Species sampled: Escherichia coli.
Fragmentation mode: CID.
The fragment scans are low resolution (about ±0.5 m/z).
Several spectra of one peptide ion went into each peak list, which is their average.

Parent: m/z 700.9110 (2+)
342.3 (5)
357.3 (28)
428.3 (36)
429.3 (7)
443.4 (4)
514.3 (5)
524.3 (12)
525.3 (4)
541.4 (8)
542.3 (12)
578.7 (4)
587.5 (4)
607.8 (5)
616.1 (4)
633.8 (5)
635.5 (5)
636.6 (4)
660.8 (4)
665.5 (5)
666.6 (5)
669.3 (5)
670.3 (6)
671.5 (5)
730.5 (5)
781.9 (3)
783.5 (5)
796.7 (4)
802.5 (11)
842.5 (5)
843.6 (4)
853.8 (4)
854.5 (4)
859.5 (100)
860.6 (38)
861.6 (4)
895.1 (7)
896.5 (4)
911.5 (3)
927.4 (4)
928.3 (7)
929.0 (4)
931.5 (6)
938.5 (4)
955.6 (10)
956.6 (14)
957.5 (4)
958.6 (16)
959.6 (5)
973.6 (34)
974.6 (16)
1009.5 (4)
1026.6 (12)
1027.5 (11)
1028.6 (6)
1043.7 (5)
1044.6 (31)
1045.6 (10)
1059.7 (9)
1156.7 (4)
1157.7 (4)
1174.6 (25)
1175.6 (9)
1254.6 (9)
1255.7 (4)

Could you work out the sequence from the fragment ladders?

The precursor m/z of 700.9110 at charge 2+ translates to a neutral mass of 1399.807 Da.

y series, C-terminal end first, starting from the mass of water plus a proton (19.018):
y? 357.3: +338.3 = residues left unassigned
y? 428.3: +71.0 = A
y? 541.4: +113.1 = L/I
y? 802.5: +261.1 = a gap (could be F + N, or M(+15.99) + N, in either order)
y? 859.5: +57.0 = G
y? 958.6: +99.1 = V
y? 1059.7: +101.1 = T
y? 1174.6: +114.9 = D
Remainder from the last y ion to MH+: 226.2 = a gap (could be E + P, or L/I + L/I, in either order)

b ladder, starting at 1.007 for a proton, read from the N-terminus:
b? 342.3: +341.3 = residues left unassigned
b? 443.4: +101.1 = T
b? 542.3: +98.9 = V
b? 973.6: +431.3 = residues left unassigned
b? 1044.6: +71.0 = A
b? 1254.6: +210.0 = a gap (could be L/I + P, in either order)
From the final b ion to the whole peptide (MH+ minus water): 128.2 = K/Q

Putting the steps together: <gap 226.2>DTVG<gap 261.1>LA<gap 210.0>(K/Q). This is not a full sequence. Any L could be I.

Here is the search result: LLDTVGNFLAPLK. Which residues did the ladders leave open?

226.2 = LL (calculated 226.168)
261.1 = NF (calculated 261.111)
210.0 = PL (calculated 210.137)
Its calculated mass is 1399.808 Da, and the precursor gives 1399.807.

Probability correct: 99%
Assignments:
342.3 → b3
357.3 → y3
428.3 → y4
429.3 → y4 M+1
443.4 → b4
514.3 → a5
524.3 → b5-18
541.4 → y5
542.3 → b5
802.5 → y7
859.5 → y8
860.6 → y8 M+1
955.6 → b9-18
956.6 → b9-17
957.5 → b9-17 M+1
958.6 → y9
959.6 → y9 M+1
973.6 → b9
974.6 → b9 M+1
1026.6 → b10-18
1044.6 → b10
1045.6 → b10 M+1
1059.7 → y10
1156.7 → y11-18
1174.6 → y11
1175.6 → y11 M+1
1254.6 → b12
1255.7 → b12 M+1